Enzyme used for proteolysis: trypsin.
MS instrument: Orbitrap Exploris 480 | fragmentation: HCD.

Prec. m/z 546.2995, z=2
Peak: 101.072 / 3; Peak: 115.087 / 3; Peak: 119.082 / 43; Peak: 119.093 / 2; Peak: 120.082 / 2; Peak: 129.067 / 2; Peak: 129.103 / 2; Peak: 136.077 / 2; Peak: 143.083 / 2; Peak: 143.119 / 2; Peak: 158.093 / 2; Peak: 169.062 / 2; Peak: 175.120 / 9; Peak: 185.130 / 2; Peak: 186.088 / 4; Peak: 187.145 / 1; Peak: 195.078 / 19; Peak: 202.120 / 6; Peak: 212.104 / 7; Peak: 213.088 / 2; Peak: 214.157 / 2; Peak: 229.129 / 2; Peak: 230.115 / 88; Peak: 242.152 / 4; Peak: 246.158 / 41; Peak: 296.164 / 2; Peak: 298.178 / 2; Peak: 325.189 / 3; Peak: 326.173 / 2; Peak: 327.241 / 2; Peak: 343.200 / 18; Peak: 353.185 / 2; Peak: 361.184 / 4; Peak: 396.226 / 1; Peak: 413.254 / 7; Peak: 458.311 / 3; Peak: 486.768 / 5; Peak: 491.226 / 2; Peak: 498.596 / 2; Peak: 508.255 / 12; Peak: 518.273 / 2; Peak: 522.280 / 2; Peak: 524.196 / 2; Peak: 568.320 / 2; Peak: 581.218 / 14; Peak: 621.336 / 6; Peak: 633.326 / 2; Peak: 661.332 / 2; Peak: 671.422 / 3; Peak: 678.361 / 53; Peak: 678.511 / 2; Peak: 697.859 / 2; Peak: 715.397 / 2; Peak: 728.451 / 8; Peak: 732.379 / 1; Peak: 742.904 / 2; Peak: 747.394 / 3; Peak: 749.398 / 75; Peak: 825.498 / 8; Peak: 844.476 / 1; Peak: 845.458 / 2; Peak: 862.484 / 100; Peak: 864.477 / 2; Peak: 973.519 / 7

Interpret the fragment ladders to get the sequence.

Neutral precursor mass: 1090.584 Da, from m/z 546.2995 at charge 2+.

Series: y; read from: C-terminus; start: water plus a proton (19.018):
y1 175.120: +156.102 = R
y2 246.158: +71.038 = A
y3 361.184: +115.026 = D
y4 508.255: +147.071 = F
y5 621.336: +113.081 = L/I
y6 678.361: +57.025 = G
y7 749.398: +71.037 = A
y8 862.484: +113.086 = L/I
Remaining mass between the last y ion and MH+: 229.11 = tentatively Q + T, order unknown

The b ions, taken from the N-terminus, build up from a proton (1.007):
b2 230.115: +229.108 = tentatively Q + T, order unknown
b3 343.200: +113.085 = L/I

These singly charged ions give only part of the sequence: [229.108]LAGLFDAR. L stands for leucine or isoleucine, which have the same mass.

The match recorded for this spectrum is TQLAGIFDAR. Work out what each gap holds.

229.108: TQ, 229.106 by calculation
Peptide mass: 1090.577 Da (calculated).

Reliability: 0.99
Explained peaks: 175.120 (y1+), 246.158 (y2+), 361.184 (y3+), 508.255 (y4+), 621.336 (y5+), 678.361 (y6+), 749.398 (y7+), 862.484 (y8+), 230.115 (b2+), 343.200 (b3+), 158.093 (y1-NH3+), 229.129 (y2-NH3+), 491.226 (y4-NH3+), 661.332 (y6-NH3+), 732.379 (y7-NH3+), 844.476 (y8-H2O+), 845.458 (y8-NH3+), 973.519 (y9-NH3+), 486.768 (y9-H2O++), 212.104 (b2-H2O+), 213.088 (b2-NH3+), 325.189 (b3-H2O+), 326.173 (b3-NH3+), 396.226 (b4-H2O+), 202.120 (a2+), 129.067 (AG internal), 185.130 (LA internal), 214.157 (QL-CO internal), 242.152 (QL internal), 101.072 (imm(Q)), 120.082 (imm(F))